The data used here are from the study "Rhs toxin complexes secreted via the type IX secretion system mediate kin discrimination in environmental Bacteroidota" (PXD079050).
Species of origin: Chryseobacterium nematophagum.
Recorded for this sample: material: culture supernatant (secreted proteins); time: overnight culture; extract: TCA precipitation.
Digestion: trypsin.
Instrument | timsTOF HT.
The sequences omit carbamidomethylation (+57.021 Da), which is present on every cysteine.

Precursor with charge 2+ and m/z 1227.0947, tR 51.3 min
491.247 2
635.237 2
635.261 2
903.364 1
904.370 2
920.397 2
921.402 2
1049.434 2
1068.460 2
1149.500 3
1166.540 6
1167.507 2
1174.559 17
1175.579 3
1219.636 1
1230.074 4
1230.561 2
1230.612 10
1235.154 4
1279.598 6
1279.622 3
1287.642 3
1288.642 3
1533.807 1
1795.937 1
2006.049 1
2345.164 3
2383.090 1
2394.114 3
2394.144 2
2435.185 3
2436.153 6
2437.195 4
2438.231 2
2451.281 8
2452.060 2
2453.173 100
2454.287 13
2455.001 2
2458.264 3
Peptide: FNNQMGEVFVLPQSELQ(+0.98)ENTK, uncertain; FNNQMGEVFVLPQ(+0.98)SELQENTK, uncertain
Protein match: Tryptophan--tRNA ligase (trpS, A0A3M7TCQ5)
Position in protein: 163-183
Organism: Chryseobacterium nematophagum
Precursor neutral mass: 2452.175 Da
Ion assignments (top candidate): {"y4": 491.247, "b5": 635.261, "b8-17": 903.364, "b8": 920.397, "b9-18": 1049.434, "b10-17": 1149.500, "b10": 1166.540, "y10": 1174.559, "b11": 1279.622, "y11": 1287.642, "y11 13C": 1288.642, "y13": 1533.807, "precursor": 2453.173}